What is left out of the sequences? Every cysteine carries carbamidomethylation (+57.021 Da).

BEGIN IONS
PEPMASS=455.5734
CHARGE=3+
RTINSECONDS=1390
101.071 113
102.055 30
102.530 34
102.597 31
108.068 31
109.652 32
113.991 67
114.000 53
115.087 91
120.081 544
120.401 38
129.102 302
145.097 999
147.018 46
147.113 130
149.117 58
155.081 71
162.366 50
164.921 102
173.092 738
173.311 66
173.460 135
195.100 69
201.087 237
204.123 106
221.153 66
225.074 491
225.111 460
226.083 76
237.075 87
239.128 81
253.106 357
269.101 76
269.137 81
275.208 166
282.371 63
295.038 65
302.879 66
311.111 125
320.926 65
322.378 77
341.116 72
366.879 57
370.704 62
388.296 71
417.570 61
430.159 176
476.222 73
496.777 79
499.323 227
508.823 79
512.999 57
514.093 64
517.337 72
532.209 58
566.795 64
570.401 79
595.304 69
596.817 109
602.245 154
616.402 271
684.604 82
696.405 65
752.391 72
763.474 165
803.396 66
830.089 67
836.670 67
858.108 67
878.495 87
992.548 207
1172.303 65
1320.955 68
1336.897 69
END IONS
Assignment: TAAENDFVT[+27.9949]LKK
How sure: 90%
Modified residues: formylation on T9; Chemical formula: C60H97N15O21; Calculated mass: 1363.6983 Da; Measured neutral mass: 1363.698 Da; Residues whose order the peaks leave open: T1-A2, A3-E4
Explained peaks: 145.097 is a2 | 173.092 is b2 | 120.081 is imm F | 129.102 is y1-H2O | 616.402 is y5 | 201.087 is int(AE) | 499.323 is y4-H2O | 992.548 is y8 | 430.159 is int(AEND) | 275.208 is y2 | 763.474 is y6 | 602.245 is b6 | 147.113 is y1 | 596.817 is y10^2+ | 878.495 is y7 | 496.777 is y8^2+ | 517.337 is y4 | 155.081 is b2-H2O | 388.296 is y3 | 102.055 is imm E

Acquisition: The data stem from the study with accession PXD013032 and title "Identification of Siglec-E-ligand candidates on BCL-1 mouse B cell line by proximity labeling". The sample was prepared from Mus musculus. The sample: strain: BCL-1; material: B cell line cells; treatment: TREM1-Fc negative control bait; extract: streptavidin-enriched biotinylated proteins; fraction: gel area 1. Proteins were cut into peptides with trypsin. Acquisition details: instrument Orbitrap Fusion, fragmentation HCD.